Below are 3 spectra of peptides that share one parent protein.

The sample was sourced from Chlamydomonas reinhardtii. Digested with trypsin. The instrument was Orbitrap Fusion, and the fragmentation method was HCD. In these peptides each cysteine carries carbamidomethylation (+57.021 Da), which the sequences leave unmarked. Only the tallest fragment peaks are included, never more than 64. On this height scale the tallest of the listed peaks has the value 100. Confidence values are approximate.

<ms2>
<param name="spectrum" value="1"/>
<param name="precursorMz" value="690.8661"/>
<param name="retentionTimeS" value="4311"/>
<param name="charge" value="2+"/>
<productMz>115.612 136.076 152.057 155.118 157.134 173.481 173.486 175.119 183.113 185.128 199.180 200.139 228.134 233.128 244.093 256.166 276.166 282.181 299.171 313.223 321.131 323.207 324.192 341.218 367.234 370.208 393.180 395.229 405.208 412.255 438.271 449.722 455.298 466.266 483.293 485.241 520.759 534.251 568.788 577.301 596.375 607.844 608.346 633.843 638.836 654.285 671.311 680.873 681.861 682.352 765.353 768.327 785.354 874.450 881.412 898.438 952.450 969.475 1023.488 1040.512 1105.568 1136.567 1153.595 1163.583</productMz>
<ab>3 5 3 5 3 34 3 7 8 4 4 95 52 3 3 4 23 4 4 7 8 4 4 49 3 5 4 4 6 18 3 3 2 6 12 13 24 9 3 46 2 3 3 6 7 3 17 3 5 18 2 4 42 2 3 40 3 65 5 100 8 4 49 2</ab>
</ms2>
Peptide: NLLAALNHEETR (near certain)
Peak identities: 175.119 = y1+ | 276.166 = y2+ | 405.208 = y3+ | 534.251 = y4+ | 671.311 = y5+ | 785.354 = y6+ | 393.180 = y6++ | 898.438 = y7+ | 449.722 = y7++ | 969.475 = y8+ | 485.241 = y8++ | 1040.512 = y9+ | 520.759 = y9++ | 1153.595 = y10+ | 577.301 = y10++ | 633.843 = y11++ | 228.134 = b2+ | 341.218 = b3+ | 412.255 = b4+ | 483.293 = b5+ | 596.375 = b6+ | 1105.568 = b10+ | 654.285 = y5-NH3+ | 768.327 = y6-NH3+ | 881.412 = y7-NH3+ | 952.450 = y8-NH3+ | 1023.488 = y9-NH3+ | 1136.567 = y10-NH3+ | 568.788 = y10-NH3++ | 323.207 = b3-H2O+ | 324.192 = b3-NH3+ | 395.229 = b4-NH3+ | 466.266 = b5-NH3+ | 200.139 = a2+ | 313.223 = a3+ | 455.298 = a5+ | 681.861 = prec-H2O++ | 682.352 = prec-NH3++ | 157.134 = internal LA-CO | 185.128 = internal LA | 256.166 = internal LAA | 299.171 = internal ALN | 370.208 = internal AALN

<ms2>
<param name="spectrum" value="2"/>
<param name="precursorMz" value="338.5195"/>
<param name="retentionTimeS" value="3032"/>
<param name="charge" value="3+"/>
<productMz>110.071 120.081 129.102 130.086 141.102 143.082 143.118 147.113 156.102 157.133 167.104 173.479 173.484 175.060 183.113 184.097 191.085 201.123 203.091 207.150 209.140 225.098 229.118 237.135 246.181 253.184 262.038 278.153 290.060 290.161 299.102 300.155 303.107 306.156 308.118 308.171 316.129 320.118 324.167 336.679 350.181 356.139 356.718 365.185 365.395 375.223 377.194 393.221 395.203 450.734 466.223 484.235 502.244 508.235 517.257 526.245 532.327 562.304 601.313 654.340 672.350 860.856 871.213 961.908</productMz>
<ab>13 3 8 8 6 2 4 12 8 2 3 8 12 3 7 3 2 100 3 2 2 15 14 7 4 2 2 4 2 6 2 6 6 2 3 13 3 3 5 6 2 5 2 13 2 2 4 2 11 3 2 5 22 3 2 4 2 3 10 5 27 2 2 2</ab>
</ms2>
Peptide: IDIAVHSMK (near certain)
Peak identities: 147.113 = y1+ | 278.153 = y2+ | 365.185 = y3+ | 502.244 = y4+ | 601.313 = y5+ | 672.350 = y6+ | 336.679 = y6++ | 393.221 = y7++ | 450.734 = y8++ | 229.118 = b2+ | 129.102 = y1-H2O+ | 130.086 = y1-NH3+ | 484.235 = y4-H2O+ | 654.340 = y6-H2O+ | 201.123 = a2+ | 209.140 = internal VH-CO | 225.098 = internal HS | 237.135 = internal VH | 300.155 = internal DIA | 306.156 = internal VHS-H2O | 308.171 = internal AVH | 324.167 = internal VHS | 356.139 = internal HSM | 395.203 = internal AVHS | 110.071 = H immonium

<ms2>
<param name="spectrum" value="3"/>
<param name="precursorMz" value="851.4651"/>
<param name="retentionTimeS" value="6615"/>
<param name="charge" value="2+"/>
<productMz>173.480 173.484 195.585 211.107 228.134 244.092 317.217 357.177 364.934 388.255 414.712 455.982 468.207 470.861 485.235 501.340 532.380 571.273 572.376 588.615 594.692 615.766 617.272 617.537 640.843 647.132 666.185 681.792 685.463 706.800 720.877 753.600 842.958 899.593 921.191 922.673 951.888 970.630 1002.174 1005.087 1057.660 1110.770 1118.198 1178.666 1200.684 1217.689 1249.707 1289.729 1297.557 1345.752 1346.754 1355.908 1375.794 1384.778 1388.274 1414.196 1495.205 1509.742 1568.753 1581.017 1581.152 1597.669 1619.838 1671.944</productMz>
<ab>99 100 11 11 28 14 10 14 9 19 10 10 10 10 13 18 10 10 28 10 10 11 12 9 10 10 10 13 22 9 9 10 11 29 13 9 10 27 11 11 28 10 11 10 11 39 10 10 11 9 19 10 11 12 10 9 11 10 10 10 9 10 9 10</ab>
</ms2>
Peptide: LNEGACSATLLALAGLK (near certain)
Peak identities: 317.217 = y3+ | 388.255 = y4+ | 501.340 = y5+ | 572.376 = y6+ | 685.463 = y7+ | 899.593 = y9+ | 970.630 = y10+ | 1057.660 = y11+ | 1217.689 = y12+ | 1345.752 = y14+ | 228.134 = b2+ | 357.177 = b3+ | 485.235 = b5+ | 211.107 = b2-NH3+ | 468.207 = b5-NH3+ | 842.958 = prec-NH3++

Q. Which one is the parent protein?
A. Porphobilinogen deaminase, chloroplastic (CHLRE_16g663900v5, A8JFB1).

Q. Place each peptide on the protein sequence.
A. IDIAVHSMK (116-124), LNEGACSATLLALAGLK (200-216), NLLAALNHEETR (255-266).

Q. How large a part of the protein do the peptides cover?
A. 38 of 349 residues covered (11%).